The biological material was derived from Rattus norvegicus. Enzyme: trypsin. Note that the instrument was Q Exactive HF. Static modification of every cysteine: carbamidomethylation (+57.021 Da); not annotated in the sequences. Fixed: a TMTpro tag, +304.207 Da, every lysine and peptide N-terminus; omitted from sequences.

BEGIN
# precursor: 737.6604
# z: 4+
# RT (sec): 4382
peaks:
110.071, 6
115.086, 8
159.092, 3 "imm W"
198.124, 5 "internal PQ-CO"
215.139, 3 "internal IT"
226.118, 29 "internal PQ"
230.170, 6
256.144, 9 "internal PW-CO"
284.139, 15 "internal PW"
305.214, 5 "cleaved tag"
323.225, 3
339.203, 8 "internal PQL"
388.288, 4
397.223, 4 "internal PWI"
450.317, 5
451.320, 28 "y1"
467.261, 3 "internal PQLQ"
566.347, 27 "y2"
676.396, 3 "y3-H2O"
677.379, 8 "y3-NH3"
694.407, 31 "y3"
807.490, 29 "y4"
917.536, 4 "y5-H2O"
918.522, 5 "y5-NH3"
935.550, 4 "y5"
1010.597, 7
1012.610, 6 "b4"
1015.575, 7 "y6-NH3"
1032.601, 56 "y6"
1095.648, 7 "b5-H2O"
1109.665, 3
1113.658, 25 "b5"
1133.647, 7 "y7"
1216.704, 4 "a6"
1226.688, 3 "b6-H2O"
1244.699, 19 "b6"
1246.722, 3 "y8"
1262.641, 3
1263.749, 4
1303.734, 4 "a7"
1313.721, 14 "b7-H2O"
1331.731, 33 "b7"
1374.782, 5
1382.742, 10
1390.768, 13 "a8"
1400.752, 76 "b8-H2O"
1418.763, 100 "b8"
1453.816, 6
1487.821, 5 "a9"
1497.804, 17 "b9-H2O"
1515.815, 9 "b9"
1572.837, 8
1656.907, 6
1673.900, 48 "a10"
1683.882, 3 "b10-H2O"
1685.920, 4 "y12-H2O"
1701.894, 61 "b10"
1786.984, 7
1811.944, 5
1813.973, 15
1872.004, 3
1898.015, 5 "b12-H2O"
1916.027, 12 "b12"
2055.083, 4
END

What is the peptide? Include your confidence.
{"KGSMTMSSPWITPQLQDK": "99%"}

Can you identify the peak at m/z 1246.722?
Peak m/z 1246.722 -> y8: the last 8 residues (ITPQLQDK), charge 1+.